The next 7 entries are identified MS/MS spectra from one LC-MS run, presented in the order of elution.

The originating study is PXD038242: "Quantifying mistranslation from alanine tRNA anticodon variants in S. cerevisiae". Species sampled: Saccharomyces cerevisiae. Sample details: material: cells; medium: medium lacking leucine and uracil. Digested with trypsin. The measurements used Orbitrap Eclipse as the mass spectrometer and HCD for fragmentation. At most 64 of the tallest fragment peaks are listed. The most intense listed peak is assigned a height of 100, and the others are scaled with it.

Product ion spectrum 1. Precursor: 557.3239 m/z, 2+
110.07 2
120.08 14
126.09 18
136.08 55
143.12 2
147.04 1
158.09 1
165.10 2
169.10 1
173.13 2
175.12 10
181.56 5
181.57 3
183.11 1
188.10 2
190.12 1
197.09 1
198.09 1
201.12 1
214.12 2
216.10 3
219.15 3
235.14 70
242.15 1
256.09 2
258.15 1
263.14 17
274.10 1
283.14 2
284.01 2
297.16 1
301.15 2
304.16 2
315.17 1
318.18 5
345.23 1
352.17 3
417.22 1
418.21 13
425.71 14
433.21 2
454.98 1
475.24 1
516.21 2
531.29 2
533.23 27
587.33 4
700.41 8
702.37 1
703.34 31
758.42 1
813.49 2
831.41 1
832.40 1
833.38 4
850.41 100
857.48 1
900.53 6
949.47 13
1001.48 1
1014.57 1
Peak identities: 126.09: immonium K(ac)-NH3, 175.12: y1+, 700.41: y6+, 900.53: y8+, 587.33: y5+, 813.49: y7+, 214.12: b2+, 301.15: b3+, 143.12: immonium K(ac), 283.14: b3-H2O+, 158.09: y1-NH3+, 1014.57: y9+, 197.09: b2-NH3+, 417.22: y4+
Match: VNSILK(ac)NGAR - 0.90
Precursor error: +2.7 ppm
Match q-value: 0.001
Source protein: Vesicular-fusion protein SEC18 (SEC18, P18759)

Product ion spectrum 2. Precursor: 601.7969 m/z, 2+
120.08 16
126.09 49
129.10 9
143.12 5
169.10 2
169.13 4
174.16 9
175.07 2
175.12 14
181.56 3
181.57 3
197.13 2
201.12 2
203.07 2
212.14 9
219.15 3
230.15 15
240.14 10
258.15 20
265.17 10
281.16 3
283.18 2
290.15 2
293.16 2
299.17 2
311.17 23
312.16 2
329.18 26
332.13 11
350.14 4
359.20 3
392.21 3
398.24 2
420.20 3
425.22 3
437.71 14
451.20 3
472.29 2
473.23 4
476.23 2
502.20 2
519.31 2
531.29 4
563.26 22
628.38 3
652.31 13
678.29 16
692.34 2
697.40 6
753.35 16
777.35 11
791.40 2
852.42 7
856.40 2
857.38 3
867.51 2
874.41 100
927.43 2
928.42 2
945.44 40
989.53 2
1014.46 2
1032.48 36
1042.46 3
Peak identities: 874.41: y7+, 126.09: immonium K(ac)-NH3, 945.44: y8+, 1032.48: y9+, 329.18: b3+, 311.17: b3-H2O+, 563.26: y4+, 258.15: b2+, 678.29: y5+, 230.15: a2+, 437.71: y7++, 175.12: y1+, 777.35: y6+, 240.14: b2-H2O+, 143.12: a1+, 169.13: internal PV-CO, 473.23: y8++, 857.38: y7-NH3+, 476.23: y3+, 1014.46: y9-H2O+, 856.40: y7-H2O+, 312.16: b3-NH3+, 290.15: y2+, 197.13: internal PV, 203.07: internal DS, 169.10: internal AP, 175.07: internal DS-CO, 928.42: y8-NH3+, 927.43: y8-H2O+
Match: K(ac)SAPVDSWDR - 0.99
Precursor error: +5.4 ppm
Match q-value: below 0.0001
Source protein: Suppressor of kinetochore protein 1 (SKP1, P52286)

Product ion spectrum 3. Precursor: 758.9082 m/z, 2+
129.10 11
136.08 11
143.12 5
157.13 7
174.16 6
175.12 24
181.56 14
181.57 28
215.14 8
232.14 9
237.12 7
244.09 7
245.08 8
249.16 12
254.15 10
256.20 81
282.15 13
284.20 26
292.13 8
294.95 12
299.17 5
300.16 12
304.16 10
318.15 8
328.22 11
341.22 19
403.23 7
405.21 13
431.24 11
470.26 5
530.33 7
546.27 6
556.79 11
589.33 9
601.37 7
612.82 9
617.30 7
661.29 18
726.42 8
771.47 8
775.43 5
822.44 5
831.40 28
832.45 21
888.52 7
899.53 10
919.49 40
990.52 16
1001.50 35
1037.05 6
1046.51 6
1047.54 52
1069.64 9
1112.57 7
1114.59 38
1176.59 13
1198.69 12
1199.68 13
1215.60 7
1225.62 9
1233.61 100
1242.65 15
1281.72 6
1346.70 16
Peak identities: 1233.61: y13+, 256.20: a2+, 1047.54: y11+, 919.49: y9+, 1114.59: b12+, 284.20: b2+, 175.12: y1+, 832.45: y8+, 341.22: b3+, 990.52: y10+, 1346.70: y14+, 1176.59: y12+, 282.15: internal LGE-H2O, 300.16: internal LGE, 304.16: y2+, 589.33: y5+, 1215.60: y13-H2O+, 403.23: y3+, 244.09: internal GEG, 470.26: b4+, 143.12: a1+, 775.43: y7+
Match: K(ac)LGEGASGSVSVVER - 0.99
Precursor error: +8.3 ppm
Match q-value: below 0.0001
Source protein: Probable serine/threonine-protein kinase RTK1 (RTK1, Q12100)

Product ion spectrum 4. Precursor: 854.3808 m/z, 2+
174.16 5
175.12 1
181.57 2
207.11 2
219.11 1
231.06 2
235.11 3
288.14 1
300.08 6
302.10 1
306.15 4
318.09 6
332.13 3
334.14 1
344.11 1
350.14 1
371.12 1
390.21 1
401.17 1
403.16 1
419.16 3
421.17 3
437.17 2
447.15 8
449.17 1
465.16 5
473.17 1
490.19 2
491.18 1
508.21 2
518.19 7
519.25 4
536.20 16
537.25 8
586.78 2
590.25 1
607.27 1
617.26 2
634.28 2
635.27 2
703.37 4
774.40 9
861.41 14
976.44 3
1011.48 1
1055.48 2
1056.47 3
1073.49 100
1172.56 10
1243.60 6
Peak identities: 1073.49: y9+, 536.20: b5+, 861.41: y7+, 1172.56: y10+, 447.15: b4-H2O+, 537.25: y9++, 518.19: b5-H2O+, 1243.60: y11+, 300.08: b3-H2O+, 318.09: b3+, 465.16: b4+, 306.15: internal SFA, 519.25: y4+, 1056.47: b10-H2O+, 976.44: y8+, 235.11: internal SF, 332.13: internal DSF-H2O, 421.17: internal DSFA, 508.21: a5+, 635.27: b6+, 437.17: a4+, 207.11: internal SF-CO, 586.78: y10++, 1055.48: y9-H2O+, 634.28: y5+, 231.06: b2+, 617.26: b6-H2O+, 219.11: internal FA, 390.21: y3+, 350.14: internal DSF, 175.12: y1+, 607.27: a6+, 288.14: internal SFA-H2O
Match: DDSFAVPDGK(ac)DENTR - 0.99
Precursor error: +5.1 ppm
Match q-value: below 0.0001
Source protein: Dicarboxylic amino acid permease (DIP5, P53388)

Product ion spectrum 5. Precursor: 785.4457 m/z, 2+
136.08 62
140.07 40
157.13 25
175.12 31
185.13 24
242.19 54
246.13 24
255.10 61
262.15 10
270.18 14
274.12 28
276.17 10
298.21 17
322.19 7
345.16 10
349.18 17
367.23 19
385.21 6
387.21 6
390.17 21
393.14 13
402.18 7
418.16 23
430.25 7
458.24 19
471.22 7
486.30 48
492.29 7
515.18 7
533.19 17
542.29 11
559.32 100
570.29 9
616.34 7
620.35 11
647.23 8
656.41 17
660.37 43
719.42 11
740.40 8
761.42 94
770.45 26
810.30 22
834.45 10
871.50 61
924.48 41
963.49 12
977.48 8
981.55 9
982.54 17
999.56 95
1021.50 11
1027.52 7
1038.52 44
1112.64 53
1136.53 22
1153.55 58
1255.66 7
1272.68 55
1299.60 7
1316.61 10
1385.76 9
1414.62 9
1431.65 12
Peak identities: 999.56: y8+, 871.50: y7+, 1272.68: y10+, 1112.64: y9+, 486.30: y4+, 175.12: y1+, 770.45: y6+, 157.13: a2+, 185.13: b2+, 458.24: b4+, 656.41: y5+, 298.21: b3+, 982.54: y8-NH3+, 276.17: y2+, 981.55: y8-H2O+, 1385.76: y11+, 1255.66: y10-NH3+, 430.25: a4+, 402.18: internal C(cam)IQ, 387.21: internal LIC(cam)
Match: ALIC(cam)IQTNK(ac)PITR - 0.99
Precursor error: +3.8 ppm
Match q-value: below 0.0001
Source protein: Pro-apoptotic serine protease NMA111 (NMA111, P53920)

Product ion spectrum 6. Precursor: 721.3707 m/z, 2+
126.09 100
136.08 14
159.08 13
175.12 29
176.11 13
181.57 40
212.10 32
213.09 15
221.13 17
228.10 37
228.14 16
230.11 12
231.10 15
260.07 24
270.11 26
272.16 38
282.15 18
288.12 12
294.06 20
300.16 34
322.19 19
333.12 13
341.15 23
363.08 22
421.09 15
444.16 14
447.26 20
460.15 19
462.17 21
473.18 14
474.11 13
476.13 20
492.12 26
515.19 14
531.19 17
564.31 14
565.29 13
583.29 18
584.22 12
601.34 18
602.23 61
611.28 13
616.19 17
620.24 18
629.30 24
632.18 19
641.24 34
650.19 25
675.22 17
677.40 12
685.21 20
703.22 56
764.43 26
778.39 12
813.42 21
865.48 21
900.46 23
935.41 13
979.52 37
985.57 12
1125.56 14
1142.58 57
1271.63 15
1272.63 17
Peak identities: 126.09: immonium K(ac)-NH3, 1142.58: y9+, 272.16: a2+, 979.52: y8+, 300.16: b2+, 175.12: y1+, 764.43: y6+, 865.48: y7+, 322.19: y2+, 282.15: b2-H2O+, 1272.63: y10+ M+1, 1271.63: y10+, 136.08: immonium Y, 1125.56: y9-NH3+, 564.31: y4+, 677.40: y5+
Match: K(ac)EYNTSILEFR - 0.98
Precursor error: +1.4 ppm
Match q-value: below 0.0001
Source protein: Mediator of RNA polymerase II transcription subunit 16 (SIN4, P32259)

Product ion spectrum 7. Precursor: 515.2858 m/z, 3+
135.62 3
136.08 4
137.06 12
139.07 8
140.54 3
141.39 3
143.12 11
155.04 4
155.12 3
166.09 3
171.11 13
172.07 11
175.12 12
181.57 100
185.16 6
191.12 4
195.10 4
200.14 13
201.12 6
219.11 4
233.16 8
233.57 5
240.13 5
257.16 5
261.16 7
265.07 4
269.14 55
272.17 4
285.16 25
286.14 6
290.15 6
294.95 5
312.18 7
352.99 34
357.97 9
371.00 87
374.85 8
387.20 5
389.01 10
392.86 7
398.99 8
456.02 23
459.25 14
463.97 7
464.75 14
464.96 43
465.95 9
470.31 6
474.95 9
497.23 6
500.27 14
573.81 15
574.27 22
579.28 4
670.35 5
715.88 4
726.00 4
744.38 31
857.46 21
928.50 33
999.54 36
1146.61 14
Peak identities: 999.54: y8+, 928.50: y7+, 744.38: y5+, 285.16: b3+, 574.27: y4+, 857.46: y6+, 573.81: y9++, 1146.61: y9+, 464.75: y7++, 500.27: y8++, 459.25: y3+, 171.11: b2+, 175.12: y1+, 143.12: a2+, 312.18: y2+, 290.15: internal FAA, 257.16: a3+, 715.88: y12++
Match: LGNLFAALK(ac)DFHR - 0.99
Precursor error: +3.2 ppm
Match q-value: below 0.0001
Source protein: Clustered mitochondria protein 1 (CLU1, Q03690)